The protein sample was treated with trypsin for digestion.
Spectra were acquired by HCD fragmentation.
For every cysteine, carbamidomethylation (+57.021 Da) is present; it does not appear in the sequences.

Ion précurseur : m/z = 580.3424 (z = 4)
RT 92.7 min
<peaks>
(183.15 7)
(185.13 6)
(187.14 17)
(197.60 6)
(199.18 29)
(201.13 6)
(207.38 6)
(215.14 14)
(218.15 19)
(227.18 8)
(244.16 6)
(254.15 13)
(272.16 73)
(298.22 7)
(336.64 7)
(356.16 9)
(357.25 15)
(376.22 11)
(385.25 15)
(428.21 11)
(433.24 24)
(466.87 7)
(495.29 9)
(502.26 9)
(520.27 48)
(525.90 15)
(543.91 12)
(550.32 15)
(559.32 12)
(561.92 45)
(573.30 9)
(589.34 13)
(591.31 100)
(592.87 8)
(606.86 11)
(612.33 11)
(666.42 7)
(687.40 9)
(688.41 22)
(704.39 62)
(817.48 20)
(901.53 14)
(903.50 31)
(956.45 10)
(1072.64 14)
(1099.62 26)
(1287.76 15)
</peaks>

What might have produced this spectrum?
TGLIPLAHGLVSAGLTLIASGGTAK - 99%

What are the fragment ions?
y2 (218.15) | y4 (376.22) | y5 (433.24) | y6 (520.27) | y7 (591.31) | y8 (704.39) | y9 (817.48) | b3 (272.16) | b4 (385.25) | b7 (666.42) | b11 (1072.64) | b14 (1287.76) | y2-17 (201.13) | y6-18 (502.26) | y7-18 (573.30) | b3-18 (254.15) | b13-18^2+ (606.86) | a3 (244.16) | a4 (357.25) | internal-LA (185.13) | internal-LT-28 (187.14) | internal-LI-28 (199.18) | internal-LT (215.14) | internal-LI (227.18) | internal-LIA (298.22) | internal-PLAHGL (589.34)